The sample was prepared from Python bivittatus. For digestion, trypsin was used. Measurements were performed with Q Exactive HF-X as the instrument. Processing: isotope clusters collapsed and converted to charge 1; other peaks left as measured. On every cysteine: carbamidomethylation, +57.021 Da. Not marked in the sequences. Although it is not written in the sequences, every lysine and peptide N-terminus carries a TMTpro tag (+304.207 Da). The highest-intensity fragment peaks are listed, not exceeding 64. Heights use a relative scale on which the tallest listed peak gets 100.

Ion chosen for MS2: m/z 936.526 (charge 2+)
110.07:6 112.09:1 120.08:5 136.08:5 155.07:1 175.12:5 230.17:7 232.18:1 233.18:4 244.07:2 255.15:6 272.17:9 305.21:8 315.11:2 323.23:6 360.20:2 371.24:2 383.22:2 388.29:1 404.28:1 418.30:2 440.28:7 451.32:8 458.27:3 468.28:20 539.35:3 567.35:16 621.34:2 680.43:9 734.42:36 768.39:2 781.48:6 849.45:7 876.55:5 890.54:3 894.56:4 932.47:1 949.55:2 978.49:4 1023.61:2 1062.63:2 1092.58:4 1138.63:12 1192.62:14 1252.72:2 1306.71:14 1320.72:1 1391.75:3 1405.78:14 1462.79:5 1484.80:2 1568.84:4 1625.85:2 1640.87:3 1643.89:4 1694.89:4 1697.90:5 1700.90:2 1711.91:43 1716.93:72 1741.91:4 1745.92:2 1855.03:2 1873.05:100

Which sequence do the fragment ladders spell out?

The uncharged mass of the precursor at m/z 936.526 (2+) is 1871.037 Da.

y series from the C-terminal end, starting value H2O + H+ (19.018):
y1 175.12: +156.10 = R
y2 272.17: +97.05 = P
y3 371.24: +99.07 = V
y4 458.27: +87.03 = S
y5 621.34: +163.07 = Y
y6 734.42: +113.08 = L/I
y7 849.45: +115.03 = D
y8 978.49: +129.04 = E
y10 1192.62: +214.13 = a gap consistent with L/I + T
Step from the last y ion to MH+: 679.42 = a gap that this step does not resolve

b ions, from the N-terminus, starting at a proton (1.007):
b1 468.28: +467.27 = Y with the terminal +304.21
b2 567.35: +99.07 = V
b3 680.43: +113.08 = L/I
b4 781.48: +101.05 = T
b5 894.56: +113.08 = L/I
b6 1023.61: +129.05 = E
b7 1138.63: +115.02 = D

It matches YVITIEDLYSVPR, which is 1871.037 Da by calculation. The steps do not tell L from I, so the letters chosen there are not shown by the ladders.

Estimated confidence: 0.99
Fragment annotation:
175.12	y1
272.17	y2
371.24	y3
458.27	y4
621.34	y5
734.42	y6
849.45	y7
978.49	y8
1192.62	y10
468.28	b1
567.35	b2
680.43	b3
781.48	b4
894.56	b5
1023.61	b6
1138.63	b7
255.15	y2-NH3
876.55	b5-H2O
440.28	a1
539.35	a2
112.09	imm(R-NH3)
136.08	imm(Y)
305.21	cleaved tag